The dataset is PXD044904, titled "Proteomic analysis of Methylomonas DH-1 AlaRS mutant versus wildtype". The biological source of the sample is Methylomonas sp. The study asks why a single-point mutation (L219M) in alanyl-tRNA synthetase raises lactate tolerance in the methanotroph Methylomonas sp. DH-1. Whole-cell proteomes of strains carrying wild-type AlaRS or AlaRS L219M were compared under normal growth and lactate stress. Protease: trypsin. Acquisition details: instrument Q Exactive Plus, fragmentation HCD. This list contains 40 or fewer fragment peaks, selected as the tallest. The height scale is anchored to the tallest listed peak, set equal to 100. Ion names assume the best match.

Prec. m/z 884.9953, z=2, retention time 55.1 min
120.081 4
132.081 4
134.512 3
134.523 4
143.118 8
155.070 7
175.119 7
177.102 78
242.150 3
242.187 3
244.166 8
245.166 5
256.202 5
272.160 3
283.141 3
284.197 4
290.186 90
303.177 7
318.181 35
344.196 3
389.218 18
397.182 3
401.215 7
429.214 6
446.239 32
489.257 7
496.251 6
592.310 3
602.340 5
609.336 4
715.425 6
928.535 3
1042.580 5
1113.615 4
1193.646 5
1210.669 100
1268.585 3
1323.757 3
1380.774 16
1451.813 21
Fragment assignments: 175.119 -> y(1) +R, 303.177 -> y(3) +GA, 489.257 -> y(4) +W, 602.340 -> y(5) +L, 715.425 -> y(6) +L, 928.535 -> y(8) +NV, 1042.580 -> y(9) +N, 1113.615 -> y(10) +A, 1210.669 -> y(11) +P, 1323.757 -> y(12) +L, 1380.774 -> y(13) +G, 1451.813 -> y(14) +A, 318.181 -> b(2) +[+57.0215]-FL, 389.218 -> b(3) +A, 446.239 -> b(4) +G, 1193.646 -> y(11)-NH3, 177.102 -> a(1), 290.186 -> a(2), 242.150 -> LAG internal, 283.141 -> PAN internal, 397.182 -> PANN internal, 496.251 -> PANNV internal, 609.336 -> PANNVL internal, 120.081 -> imm F
Shortlist: {"[+57.0215]-FLAGLPANNVLLWGAR": "more likely than not, 70%"}
Observed mass: 1767.976 Da